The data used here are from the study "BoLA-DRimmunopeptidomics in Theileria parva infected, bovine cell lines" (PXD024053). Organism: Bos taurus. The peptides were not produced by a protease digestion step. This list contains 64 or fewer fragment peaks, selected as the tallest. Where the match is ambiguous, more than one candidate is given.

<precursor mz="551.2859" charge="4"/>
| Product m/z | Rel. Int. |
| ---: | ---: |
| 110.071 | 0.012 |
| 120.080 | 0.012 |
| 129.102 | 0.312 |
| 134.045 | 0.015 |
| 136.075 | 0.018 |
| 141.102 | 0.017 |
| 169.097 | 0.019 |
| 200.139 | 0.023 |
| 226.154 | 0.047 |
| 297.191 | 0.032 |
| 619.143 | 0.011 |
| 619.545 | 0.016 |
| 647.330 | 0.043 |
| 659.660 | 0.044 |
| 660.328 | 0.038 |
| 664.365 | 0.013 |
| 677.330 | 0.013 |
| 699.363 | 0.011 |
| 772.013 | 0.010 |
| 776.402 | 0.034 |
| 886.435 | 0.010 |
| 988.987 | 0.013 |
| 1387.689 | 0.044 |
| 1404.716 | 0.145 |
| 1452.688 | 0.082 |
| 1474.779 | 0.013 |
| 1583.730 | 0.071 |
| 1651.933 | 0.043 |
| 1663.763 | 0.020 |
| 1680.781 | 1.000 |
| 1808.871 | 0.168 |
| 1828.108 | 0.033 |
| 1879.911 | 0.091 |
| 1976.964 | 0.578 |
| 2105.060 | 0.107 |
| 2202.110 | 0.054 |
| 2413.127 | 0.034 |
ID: PKPAKPMSQMRMATPMLMR
Certainty: high, 90%
Alternatives: none
Modified residues: none | Precursor mass error: +0.8 ppm | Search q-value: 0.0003 | Measured neutral mass: 2201.114 Da
Annotated peaks: 141.102 -> internal PA-CO, 169.097 -> internal PA, 200.139 -> internal AK, 226.154 -> b2, 297.191 -> internal KPA, 647.330 -> y5, 659.660 -> y17³⁺, 988.987 -> y17²⁺, 1452.688 -> y12, 1583.730 -> y13, 1663.763 -> y14-NH3, 1680.781 -> y14, 1808.871 -> y15, 1879.911 -> y16, 1976.964 -> y17, 2105.060 -> y18, 2202.110 -> precursor